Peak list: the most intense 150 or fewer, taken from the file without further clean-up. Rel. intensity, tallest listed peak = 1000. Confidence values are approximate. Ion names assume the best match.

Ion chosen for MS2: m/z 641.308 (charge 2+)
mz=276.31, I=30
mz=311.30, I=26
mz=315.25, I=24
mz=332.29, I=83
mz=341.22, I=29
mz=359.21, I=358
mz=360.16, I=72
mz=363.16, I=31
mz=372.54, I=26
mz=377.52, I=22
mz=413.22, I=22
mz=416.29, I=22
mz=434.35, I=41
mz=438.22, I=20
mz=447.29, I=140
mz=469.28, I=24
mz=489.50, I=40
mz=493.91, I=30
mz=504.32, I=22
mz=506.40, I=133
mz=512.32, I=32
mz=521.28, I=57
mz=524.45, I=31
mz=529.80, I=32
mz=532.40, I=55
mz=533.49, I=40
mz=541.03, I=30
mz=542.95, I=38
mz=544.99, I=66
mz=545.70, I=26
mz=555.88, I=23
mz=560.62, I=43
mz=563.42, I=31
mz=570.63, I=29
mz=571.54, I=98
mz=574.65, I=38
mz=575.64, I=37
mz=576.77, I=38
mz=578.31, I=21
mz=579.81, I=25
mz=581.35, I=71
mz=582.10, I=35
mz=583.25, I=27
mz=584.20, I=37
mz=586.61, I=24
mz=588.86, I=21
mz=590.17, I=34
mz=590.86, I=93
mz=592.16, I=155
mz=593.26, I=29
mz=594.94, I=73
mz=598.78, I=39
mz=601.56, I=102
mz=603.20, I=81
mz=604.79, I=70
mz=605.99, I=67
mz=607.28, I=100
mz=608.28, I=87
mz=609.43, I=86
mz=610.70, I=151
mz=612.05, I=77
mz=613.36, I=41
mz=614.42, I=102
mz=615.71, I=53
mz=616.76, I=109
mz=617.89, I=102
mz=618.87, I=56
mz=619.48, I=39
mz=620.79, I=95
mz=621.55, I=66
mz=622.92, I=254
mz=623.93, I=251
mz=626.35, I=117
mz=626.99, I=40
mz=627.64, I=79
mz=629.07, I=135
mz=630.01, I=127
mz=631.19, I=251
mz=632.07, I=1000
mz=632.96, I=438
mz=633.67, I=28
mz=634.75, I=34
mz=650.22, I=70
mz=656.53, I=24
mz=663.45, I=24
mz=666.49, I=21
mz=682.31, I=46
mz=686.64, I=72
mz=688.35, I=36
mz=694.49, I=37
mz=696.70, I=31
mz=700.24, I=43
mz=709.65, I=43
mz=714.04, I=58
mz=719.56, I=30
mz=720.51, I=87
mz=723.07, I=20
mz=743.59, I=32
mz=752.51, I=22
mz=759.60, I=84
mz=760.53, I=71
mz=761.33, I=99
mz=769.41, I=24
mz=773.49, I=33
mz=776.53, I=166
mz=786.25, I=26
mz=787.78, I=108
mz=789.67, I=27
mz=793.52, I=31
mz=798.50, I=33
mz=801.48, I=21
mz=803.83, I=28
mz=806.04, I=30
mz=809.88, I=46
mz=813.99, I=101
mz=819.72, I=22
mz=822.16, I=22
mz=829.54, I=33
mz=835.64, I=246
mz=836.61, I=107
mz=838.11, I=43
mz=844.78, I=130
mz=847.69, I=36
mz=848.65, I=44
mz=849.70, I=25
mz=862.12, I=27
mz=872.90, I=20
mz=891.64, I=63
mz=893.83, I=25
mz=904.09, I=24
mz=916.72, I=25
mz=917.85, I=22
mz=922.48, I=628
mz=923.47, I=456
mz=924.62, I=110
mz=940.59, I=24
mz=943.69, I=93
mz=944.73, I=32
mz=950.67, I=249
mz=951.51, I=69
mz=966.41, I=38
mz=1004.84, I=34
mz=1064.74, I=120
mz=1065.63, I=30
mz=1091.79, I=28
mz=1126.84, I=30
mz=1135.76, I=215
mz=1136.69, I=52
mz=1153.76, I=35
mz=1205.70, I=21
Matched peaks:
332.29,y3
447.29,y4
489.50,b4-NH3
506.40,b4
632.07,prec-H2O(2+)
720.51,b6
759.60,y7-NH3
776.53,y7
835.64,b7
836.61,b7 iso1
891.64,y8
950.67,b8
951.51,b8 iso1
1064.74,b9
1065.63,b9 iso1
1135.76,b10
1136.69,b10 iso1
Rank 1: RFSDTIDDNAK [99%]
Modified residues: none; Molecular formula: C53H84N16O21; Theoretical neutral mass: 1280.5997 Da; Matched intensity: 25%; Bond coverage: 7 of 10

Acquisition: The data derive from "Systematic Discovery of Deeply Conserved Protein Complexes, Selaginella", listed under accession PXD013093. The origin of the sample is Selaginella moellendorffii. Experimental condition: run type: fraction series; material: green tissue; extract: native protein extract, size exclusion chromatography; fraction: SEC fraction 30. Protein digestion was performed with trypsin. Instrument | Orbitrap Fusion Lumos. MS2 resolution: low (0.5 m/z tolerance).